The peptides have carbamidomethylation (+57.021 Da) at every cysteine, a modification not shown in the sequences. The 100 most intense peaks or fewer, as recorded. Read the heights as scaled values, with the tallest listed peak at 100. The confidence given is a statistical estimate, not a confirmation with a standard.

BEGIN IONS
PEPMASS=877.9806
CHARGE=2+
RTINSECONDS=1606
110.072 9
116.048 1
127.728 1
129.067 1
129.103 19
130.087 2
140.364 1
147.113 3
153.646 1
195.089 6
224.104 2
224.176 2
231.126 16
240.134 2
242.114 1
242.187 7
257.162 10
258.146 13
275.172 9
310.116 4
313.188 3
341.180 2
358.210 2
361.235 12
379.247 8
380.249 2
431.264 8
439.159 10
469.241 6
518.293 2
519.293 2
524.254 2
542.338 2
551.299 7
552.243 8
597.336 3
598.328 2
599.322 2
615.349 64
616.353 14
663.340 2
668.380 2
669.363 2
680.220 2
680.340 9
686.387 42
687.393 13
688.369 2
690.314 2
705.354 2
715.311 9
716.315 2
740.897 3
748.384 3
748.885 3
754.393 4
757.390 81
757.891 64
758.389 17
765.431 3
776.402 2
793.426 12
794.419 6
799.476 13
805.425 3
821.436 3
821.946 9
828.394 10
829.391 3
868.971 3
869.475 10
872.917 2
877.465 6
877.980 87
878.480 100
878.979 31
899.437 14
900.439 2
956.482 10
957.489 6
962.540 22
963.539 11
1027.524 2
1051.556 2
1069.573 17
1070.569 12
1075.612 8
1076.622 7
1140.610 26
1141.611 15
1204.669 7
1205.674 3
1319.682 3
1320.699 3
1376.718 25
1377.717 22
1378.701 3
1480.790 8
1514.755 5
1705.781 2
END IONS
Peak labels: 147.113 = y1+ +K; 275.172 = y2+ +Q; 431.264 = y4+ +GV; 518.293 = y5+ +S; 615.349 = y6+ +P; 686.387 = y7+ +A; 799.476 = y8+ +I; 962.540 = y9+ +Y; 1075.612 = y10+ +I; 1204.669 = y11+ +E; 1319.682 = y12+ +D; 1376.718 = y13+ +G; 757.390 = y14++ +H; 821.436 = y15++ +K; 242.187 = b2+ +LK; 379.247 = b3+ +H; 551.299 = b5+ +GD; 680.340 = b6+ +E; 793.426 = b7+ +I; 956.482 = b8+ +Y; 1069.573 = b9+ +I; 1140.610 = b10+ +A; 1480.790 = b14+; 740.897 = b14++; 129.103 = y1-H2O+; 130.087 = y1-NH3+; 257.162 = y2-H2O+; 258.146 = y2-NH3+; 597.336 = y6-H2O+; 598.328 = y6-NH3+; 668.380 = y7-H2O+; 669.363 = y7-NH3+; 748.384 = y14-H2O++; 224.176 = b2-H2O+; 361.235 = b3-H2O+; 776.402 = b7-NH3+; 1051.556 = b9-H2O+; 765.431 = a7+; 868.971 = precursor-H2O++; 869.475 = precursor-NH3++; 877.980 = precursor++; 195.089 = int HG; 224.104 = int PSG-H2O; 242.114 = int PSG; 310.116 = int HGD; 439.159 = int HGDE; 469.241 = int PSGVQ; 110.072 = H immonium; 380.249 = b3+ isotope; 616.353 = y6+ isotope; 687.393 = y7+ isotope; 748.885 = y14-H2O++ isotope; 757.891 = y14++ isotope; 758.389 = y14++ 2nd isotope; 878.480 = precursor++ isotope; 878.979 = precursor++ 2nd isotope; 957.489 = b8+ isotope; 963.539 = y9+ isotope; 1070.569 = b9+ isotope; 1076.622 = y10+ isotope; 1141.611 = b10+ isotope; 1205.674 = y11+ isotope; 1377.717 = y13+ isotope
First choice: LKHGDEIYIAPSGVQK [near certain, 99%]
PTMs: none
Calculated mass: 1753.9363 Da
Intensity explained: 87%
Cleavages seen: 14 of 15
Species: Homo sapiens
Observed mass: 1753.947 Da
Stretches of unproven order: G13-V14

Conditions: The sample under study is from Homo sapiens. Spectra were acquired by HCD fragmentation.